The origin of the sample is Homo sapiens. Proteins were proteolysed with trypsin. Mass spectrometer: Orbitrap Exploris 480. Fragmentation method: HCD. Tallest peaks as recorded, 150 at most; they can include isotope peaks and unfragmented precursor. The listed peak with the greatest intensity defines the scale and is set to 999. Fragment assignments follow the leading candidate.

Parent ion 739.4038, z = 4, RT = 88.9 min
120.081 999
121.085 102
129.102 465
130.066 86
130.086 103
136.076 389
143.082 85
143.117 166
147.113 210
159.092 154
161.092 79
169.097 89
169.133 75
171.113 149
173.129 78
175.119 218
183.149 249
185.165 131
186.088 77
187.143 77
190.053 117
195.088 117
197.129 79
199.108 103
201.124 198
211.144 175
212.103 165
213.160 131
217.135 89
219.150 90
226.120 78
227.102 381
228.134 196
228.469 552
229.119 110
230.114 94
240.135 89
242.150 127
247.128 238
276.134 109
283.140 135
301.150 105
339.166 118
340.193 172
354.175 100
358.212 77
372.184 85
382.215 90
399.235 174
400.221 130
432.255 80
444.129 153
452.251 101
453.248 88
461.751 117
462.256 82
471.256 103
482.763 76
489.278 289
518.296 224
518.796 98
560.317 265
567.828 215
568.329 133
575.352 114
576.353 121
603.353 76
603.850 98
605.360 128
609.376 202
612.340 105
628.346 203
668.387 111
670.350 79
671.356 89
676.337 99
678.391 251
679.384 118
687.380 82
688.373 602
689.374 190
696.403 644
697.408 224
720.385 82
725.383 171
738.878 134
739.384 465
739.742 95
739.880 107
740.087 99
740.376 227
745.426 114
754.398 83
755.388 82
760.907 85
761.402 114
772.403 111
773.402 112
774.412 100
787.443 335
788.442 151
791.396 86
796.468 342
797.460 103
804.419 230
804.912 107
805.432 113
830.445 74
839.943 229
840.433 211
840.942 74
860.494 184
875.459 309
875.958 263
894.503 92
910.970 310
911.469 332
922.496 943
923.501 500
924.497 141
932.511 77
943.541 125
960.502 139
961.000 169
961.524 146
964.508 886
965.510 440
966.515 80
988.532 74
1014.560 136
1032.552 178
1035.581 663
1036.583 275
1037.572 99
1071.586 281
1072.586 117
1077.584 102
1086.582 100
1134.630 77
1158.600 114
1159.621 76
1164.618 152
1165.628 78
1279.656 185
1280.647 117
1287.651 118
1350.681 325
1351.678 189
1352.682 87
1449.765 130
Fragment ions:
- F immonium, 120.081
- F immonium iso1, 121.085
- y1-H2O, 129.102
- y1-NH3, 130.086
- internal AA, 143.082
- internal VA-CO, 143.117
- y1, 147.113
- internal VA, 171.113
- internal LS-CO, 173.129
- internal PL-CO, 183.149
- internal LV-CO, 185.165
- internal EP-CO, 199.108
- internal LS, 201.124
- internal PL, 211.144
- internal QT-H2O, 212.103
- internal LV, 213.160
- internal EP, 227.102
- internal QT, 230.114
- b4-NH3++, 240.135
- internal VAA, 242.150
- internal AAAS, 301.150
- b6-NH3++, 340.193
- internal LPF, 358.212
- internal DKQ, 372.184
- b3-NH3, 382.215
- b3, 399.235
- b8-NH3++, 453.248
- b8++, 461.751
- b8++ iso1, 462.256
- y8++, 482.763
- b9++, 518.296
- b9++ iso1, 518.796
- b10++, 567.828
- b10++ iso1, 568.329
- b11++, 603.353
- b11++ iso1, 603.850
- y5, 605.360
- b5, 609.376
- b6-H2O, 678.391
- b6-NH3, 679.384
- b6, 696.403
- b6 iso1, 697.408
- y6, 720.385
- y13++, 725.383
- y14++, 760.907
- y14++ iso1, 761.402
- y15++, 804.419
- y16++, 839.943
- y17++, 875.459
- y17++ iso1, 875.958
- a8, 894.503
- y18++, 910.970
- y18++ iso1, 911.469
- b8, 922.496
- b8 iso1, 923.501
- b8 iso2, 924.497
- y19++, 960.502
- y19++ iso1, 961.000
- y8, 964.508
- y8 iso1, 965.510
- y8 iso2, 966.515
- b9, 1035.581
- b9 iso1, 1036.583
- y9, 1077.584
- b10, 1134.630
- y10, 1164.618
- y10 iso1, 1165.628
- y11, 1279.656
- y12, 1350.681
- y12 iso1, 1351.678
- y12 iso2, 1352.682
- y13, 1449.765
Peptide: RIEPLSPELVAAASAVADSLPFDKQTTK
Confidence: high
PTMs: none | Molecular formula: C131H216N34O43 | Monoisotopic mass: 2953.5761 Da | Precursor mass error: +3.4 ppm | Bonds covered: 19 of 27 | Protein match: Small ribosomal subunit protein mS31 (MRPS31, Q92665) | Protein positions: 147-174 | Protein's organism: Homo sapiens